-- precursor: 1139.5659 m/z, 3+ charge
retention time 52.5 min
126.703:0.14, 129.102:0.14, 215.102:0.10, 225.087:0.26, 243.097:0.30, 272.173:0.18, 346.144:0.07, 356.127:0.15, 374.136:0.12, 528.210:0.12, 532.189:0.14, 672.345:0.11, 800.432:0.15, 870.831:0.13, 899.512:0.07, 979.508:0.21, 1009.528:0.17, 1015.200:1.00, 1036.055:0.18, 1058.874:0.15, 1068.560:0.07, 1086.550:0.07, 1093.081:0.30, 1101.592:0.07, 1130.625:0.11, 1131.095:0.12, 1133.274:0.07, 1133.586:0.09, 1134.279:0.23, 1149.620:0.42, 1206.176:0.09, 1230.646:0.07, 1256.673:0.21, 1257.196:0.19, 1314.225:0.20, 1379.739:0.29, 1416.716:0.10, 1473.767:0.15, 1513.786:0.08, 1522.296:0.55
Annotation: 272.173 (y2 +PR); 672.345 (y6); 800.432 (y7 +K); 899.512 (y8 +V); 1101.592 (y10 +AM); 1230.646 (y11 +E); 1416.716 (y13 +SV); 979.508 (y18(2+)); 1036.055 (y19(2+) +L); 1093.081 (y20(2+) +N); 1149.620 (y21(2+) +L); 1206.176 (y22(2+) +I); 1256.673 (y23(2+) +T); 1379.739 (y25(2+) +MD); 1473.767 (y27(2+) +GM); 1522.296 (y28(2+) +P); 1058.874 (y29(3+) +M); 243.097 (b2 +(+26)-ES); 374.136 (b3 +M); 528.210 (b5 +PG); 1513.786 (y28-NH3(2+)); 225.087 (b2-H2O); 356.127 (b3-H2O); 215.102 (a2); 346.144 (a3); 532.189 (int. PGMMD)
ID: (+26)-ESMPGMMDTILNLGLNEKSVEAMVKATNNPR (0.90)
Mass error: +4.4 ppm | Protein: Pyruvate, phosphate dikinase (Amuc_1974, B2UNS1) | Measured neutral mass: 3415.676 Da | Order taken from the database: E1-S2, M7-D8, G14-K18, S19-V20, A22-M23, A26-N29, P30-R31

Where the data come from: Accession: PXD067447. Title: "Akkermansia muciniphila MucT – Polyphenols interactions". The analysed material came from Akkermansia muciniphila ATCC BAA-835. Recorded for this sample: strain: MucT (ATCC BAA-835); material: cells; medium: basal medium; treatment: vehicle control; time: 21 h. Digest: trypsin. MS2 spectra: HCD, acquired on Orbitrap Exploris 480.